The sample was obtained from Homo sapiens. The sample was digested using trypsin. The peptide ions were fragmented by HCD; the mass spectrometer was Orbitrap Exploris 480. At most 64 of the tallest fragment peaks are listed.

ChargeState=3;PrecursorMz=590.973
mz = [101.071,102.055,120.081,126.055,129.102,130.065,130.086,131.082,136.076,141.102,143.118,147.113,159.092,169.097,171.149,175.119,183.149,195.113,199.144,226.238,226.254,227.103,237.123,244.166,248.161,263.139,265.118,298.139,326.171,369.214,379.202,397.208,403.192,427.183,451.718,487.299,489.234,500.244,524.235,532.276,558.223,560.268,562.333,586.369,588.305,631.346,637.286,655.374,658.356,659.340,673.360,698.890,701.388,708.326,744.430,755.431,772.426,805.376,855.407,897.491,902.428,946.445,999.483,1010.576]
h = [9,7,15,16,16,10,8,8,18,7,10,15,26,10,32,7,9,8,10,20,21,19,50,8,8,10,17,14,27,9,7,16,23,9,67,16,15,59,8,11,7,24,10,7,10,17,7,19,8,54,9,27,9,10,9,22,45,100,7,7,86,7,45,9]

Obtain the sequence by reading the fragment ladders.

The precursor m/z of 590.973 at charge 3+ translates to a neutral mass of 1769.897 Da.

y series from the C-terminal end, starting value H2O + H+ (19.018):
y1 147.113: +128.095 = K
y2 248.161: +101.048 = T
y3 379.202: +131.041 = M
y5 637.286: +258.084 = possibly E + E
y6 708.326: +71.040 = A
y7 805.376: +97.050 = P
y8 902.428: +97.052 = P
y9 999.483: +97.055 = P
Last y ion to whole peptide (MH+): 771.42 = an unassigned stretch

b series read N-terminus first; origin at a proton (1.007):
b2 169.097: +168.090 = a mass that would fit A + P
b3 298.139: +129.042 = possibly E
b4 397.208: +99.069 = V
b5 560.268: +163.060 = Y
b6 659.340: +99.072 = V
b7 772.426: +113.086 = L/I

So far the sequence reads <gap 168.090><gap 129.042>VYVLPPPA<gap 258.084>MTK, with masses in place of the unread parts. I and L are not distinguished.

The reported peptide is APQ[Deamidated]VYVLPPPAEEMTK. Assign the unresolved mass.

168.090 = AP (calculated 168.090)
129.042 = Q[Deamidated] (calculated 129.043)
258.084 = EE (calculated 258.085)
The whole peptide comes to 1769.891 Da, against 1769.897 measured.

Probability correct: 98%
Explained peaks: y7+ = 805.38 | y8+ = 902.43 | y8++ = 451.72 | y9++ = 500.24 | b6+ = 659.34 | b7+ = 772.43 | y9+ = 999.48 | int PQ[Deamidated]V = 326.17 | b5+ = 560.27 | y7++ = 403.19 | int PQ[Deamidated] = 227.10 | imm. Y = 136.08 | a6+ = 631.35 | b4+ = 397.21 | y1-H2O+ = 129.10 | y1+ = 147.11 | int PQ[Deamidated]VY = 489.23 | b3+ = 298.14 | a5+ = 532.28 | y6+ = 708.33 | int PQ[Deamidated]VYV = 588.31 | int VY = 263.14 | b2+ = 169.10 | a7+ = 744.43 | int PAEE = 427.18 | int PQ[Deamidated]VYVL = 701.39 | a4+ = 369.21 | y2+ = 248.16 | int PP = 195.11 | y1-NH3+ = 130.09 | int PPAEE = 524.24 | a2+ = 141.10 | int PAEEM = 558.22 | imm. E = 102.06 | y3+ = 379.20 | y5+ = 637.29